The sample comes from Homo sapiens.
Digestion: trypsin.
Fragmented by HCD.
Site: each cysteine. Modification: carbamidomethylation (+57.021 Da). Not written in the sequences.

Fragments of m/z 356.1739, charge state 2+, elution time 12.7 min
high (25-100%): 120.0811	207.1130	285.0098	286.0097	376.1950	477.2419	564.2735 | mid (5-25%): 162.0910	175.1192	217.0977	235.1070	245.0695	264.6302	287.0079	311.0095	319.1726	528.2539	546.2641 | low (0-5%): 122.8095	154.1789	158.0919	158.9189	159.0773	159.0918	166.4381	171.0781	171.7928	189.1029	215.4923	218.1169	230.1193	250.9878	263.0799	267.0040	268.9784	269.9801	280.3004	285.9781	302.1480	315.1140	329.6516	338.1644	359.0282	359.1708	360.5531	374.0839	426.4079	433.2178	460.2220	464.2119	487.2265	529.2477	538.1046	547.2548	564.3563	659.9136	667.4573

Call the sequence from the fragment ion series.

The precursor, m/z 356.1739 with charge state 2+, has neutral mass 710.333 Da.

The y series is read from the C-terminus and starts from water plus a proton (19.018):
y1 175.1192: +156.1014 = R
y3 319.1726: +144.0534 = possibly G + S (order not shown)
y4 376.1950: +57.0224 = G
y5 477.2419: +101.0469 = T
y6 564.2735: +87.0316 = S
Subtract the last y ion from the whole peptide (MH+): 147.07 = F

Together the steps give FSTG<gap 144.0534>R, with each open stretch written as its mass.

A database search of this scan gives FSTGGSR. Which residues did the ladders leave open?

GS weighs 144.053, for the gap of 144.0534.
Peptide mass: 710.335 Da (calculated).

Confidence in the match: secure
What each peak is: 120.0811 -> F immonium, 158.0919 -> y1-NH3+, 159.0773 -> internal TG, 175.1192 -> y1+, 207.1130 -> a2+, 217.0977 -> b2-H2O+, 230.1193 -> y5-H2O++, 235.1070 -> b2+, 302.1480 -> y3-NH3+, 319.1726 -> y3+, 359.1708 -> y4-NH3+, 376.1950 -> y4+, 477.2419 -> y5+, 546.2641 -> y6-H2O+, 564.2735 -> y6+